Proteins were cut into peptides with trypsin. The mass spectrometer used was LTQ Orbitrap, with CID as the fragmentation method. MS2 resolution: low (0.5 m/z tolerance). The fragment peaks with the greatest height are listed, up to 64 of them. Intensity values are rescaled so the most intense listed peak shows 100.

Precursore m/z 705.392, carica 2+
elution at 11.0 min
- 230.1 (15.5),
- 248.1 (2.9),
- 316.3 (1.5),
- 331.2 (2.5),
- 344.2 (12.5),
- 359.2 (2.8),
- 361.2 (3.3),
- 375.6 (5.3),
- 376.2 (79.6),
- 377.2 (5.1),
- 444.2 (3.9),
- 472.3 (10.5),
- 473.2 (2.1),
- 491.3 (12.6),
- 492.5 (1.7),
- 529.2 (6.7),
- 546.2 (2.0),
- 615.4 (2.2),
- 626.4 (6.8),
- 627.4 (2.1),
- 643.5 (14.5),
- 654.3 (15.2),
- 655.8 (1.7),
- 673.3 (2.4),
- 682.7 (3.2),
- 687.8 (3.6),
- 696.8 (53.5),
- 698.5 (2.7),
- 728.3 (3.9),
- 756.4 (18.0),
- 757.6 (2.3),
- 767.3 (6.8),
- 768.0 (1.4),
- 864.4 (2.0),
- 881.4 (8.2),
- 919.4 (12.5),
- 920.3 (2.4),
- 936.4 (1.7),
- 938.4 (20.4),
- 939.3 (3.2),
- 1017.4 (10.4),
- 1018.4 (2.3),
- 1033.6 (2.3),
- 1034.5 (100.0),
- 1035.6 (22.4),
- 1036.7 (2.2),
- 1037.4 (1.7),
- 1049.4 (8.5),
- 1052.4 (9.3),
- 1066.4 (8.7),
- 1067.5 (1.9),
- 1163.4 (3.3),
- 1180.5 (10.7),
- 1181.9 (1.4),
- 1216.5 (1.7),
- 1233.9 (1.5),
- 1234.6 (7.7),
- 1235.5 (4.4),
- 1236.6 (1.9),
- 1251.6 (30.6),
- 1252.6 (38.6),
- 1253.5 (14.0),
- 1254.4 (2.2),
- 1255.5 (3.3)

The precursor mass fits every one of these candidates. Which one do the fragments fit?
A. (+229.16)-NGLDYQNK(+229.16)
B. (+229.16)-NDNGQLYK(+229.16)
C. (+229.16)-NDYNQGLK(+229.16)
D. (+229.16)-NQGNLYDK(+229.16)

(+229.16)-NQGNLYDK(+229.16), labeled D.

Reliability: 99%
Fragment ions: {"y1": 376.2, "y2": 491.3, "y3": 654.3, "y4": 767.3, "y5": 881.4, "y6": 938.4, "y7": 1066.4, "b1": 344.2, "b2": 472.3, "b3": 529.2, "b4": 643.5, "b5": 756.4, "b6": 919.4, "b7": 1034.5, "y1-NH3": 359.2, "y7-NH3": 1049.4, "b4-NH3": 626.4, "b7-NH3": 1017.4, "a2": 444.2, "a5": 728.3, "p-H2O++": 696.8, "y1 isotope": 377.2, "y2 isotope": 492.5, "b4-NH3 isotope": 627.4, "b6 isotope": 920.3, "y6 isotope": 939.3, "b7-NH3 isotope": 1018.4, "b7 isotope": 1035.6, "y7 isotope": 1067.5}